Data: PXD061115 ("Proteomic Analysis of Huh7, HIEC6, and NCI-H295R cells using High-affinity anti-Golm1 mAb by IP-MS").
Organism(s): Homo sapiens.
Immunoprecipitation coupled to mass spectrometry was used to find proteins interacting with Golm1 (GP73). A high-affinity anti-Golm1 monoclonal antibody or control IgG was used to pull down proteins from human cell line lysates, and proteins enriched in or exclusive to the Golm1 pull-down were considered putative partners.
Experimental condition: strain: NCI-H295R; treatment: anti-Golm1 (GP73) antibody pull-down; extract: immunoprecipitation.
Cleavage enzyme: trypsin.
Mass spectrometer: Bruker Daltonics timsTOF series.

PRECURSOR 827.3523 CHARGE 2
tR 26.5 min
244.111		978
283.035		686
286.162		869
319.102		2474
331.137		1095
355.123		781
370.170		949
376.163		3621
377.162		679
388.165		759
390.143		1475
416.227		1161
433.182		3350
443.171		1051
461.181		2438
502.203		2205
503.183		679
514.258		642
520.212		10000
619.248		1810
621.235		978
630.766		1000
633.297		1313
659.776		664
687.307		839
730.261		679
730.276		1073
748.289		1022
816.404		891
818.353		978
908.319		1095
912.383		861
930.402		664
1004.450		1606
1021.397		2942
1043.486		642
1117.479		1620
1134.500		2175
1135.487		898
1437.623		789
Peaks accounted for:
ion	m/z
y3	376.163
y4	433.182
y5	520.212
y6	633.297
b3	319.102
b4	390.143
b5	461.181
b7	619.248
b8	748.289
b9	908.319
b10	1021.397
b11	1134.500
y5-H2O	502.203
y5-NH3	503.183
b5-H2O	443.171
b8-H2O	730.276
parent-H2O^2	818.353
int SGW	331.137
Best hit: SC[+57.0215]AAAGTEC[+57.0215]LISGWGN, 0.99
PTMs: carbamidomethylation on C2 and carbamidomethylation on C9 | Formula: C67H104N20O25S2 | Backbone bonds with an ion: 10 of 15 | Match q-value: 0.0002 | Protein: Trypsin (P00761) | Protein positions: 116-131 | Protein's organism: Sus scrofa | Neutral mass: 1652.690 Da